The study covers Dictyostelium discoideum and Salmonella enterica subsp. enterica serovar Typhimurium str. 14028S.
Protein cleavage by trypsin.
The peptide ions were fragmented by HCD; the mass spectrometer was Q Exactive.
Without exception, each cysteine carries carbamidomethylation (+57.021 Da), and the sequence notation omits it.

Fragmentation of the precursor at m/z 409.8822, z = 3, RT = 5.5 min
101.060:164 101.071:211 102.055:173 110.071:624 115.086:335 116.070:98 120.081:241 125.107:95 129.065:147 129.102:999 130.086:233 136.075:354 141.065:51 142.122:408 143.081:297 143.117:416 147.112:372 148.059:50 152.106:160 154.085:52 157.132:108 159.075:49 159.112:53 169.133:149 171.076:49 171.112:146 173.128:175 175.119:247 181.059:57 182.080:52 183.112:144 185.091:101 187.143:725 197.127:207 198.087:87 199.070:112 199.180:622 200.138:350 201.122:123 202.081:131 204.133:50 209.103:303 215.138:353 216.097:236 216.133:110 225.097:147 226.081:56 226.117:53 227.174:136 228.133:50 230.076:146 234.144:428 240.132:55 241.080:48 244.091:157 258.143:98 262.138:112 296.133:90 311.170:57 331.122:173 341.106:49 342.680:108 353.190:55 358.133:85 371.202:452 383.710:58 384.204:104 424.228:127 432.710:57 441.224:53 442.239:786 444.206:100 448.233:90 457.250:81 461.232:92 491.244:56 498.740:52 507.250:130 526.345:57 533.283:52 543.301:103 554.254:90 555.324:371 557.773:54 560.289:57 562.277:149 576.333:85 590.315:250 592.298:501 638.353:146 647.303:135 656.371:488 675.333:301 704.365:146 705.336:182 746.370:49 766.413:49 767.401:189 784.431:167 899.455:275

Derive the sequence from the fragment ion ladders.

Precursor record: m/z 409.8822 | charge 3+ | neutral mass 1226.625 Da.

Reading from the C-terminal end, the y series starts at water plus a proton (19.018):
y1 147.112: +128.094 = K
y2 234.144: +87.032 = S
y3 371.202: +137.058 = H
y4 442.239: +71.037 = A
y5 555.324: +113.085 = L/I
y6 656.371: +101.047 = T
y7 784.431: +128.060 = Q
y8 899.455: +115.024 = D
Beyond the last y ion, up to the whole peptide (MH+): 328.18 = a gap (residues unknown)

b ions in order from the N-terminus, measured from a proton (1.007):
b2 215.138: +214.131 = possibly L/I + T (order not shown)
b4 444.206: +229.068 = possibly D + N (order not shown)

Joining the ladders at b 215.138 and y 899.455: 114.05 = N

Partial sequence: <gap 214.131>NDQTLAHSK. Read L as L or I.

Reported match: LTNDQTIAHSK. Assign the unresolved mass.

214.131 Da is LT, whose residues add up to 214.132.
Total: 1226.626 Da calculated, 1226.625 Da from the precursor.

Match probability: 99%
Annotation:
- y1-H2O+, 129.102
- y4+, 442.239
- a2+, 187.143
- imm. H, 110.071
- y6+, 656.371
- y3+, 371.202
- y2+, 234.144
- y1+, 147.112
- y5+, 555.324
- b2+, 215.138
- y8+, 899.455
- y1-NH3+, 130.086
- imm. Q, 101.071
- b2-H2O+, 197.127
- y7-NH3+, 767.401
- int. TND, 331.122
- y7+, 784.431
- y6-H2O+, 638.353
- y9++, 507.250
- y4-H2O+, 424.228
- y2-H2O+, 216.133
- y7-NH3++, 384.204
- b4+, 444.206
- b5-H2O+, 554.254
- int. AHS, 296.133
- int. NDQ, 358.133
- y7-H2O++, 383.710
- b3-H2O+, 311.170
- y3-H2O+, 353.190
- y10++, 557.773
- y8-H2O++, 441.224
- y9-NH3++, 498.740
- y7-H2O+, 766.413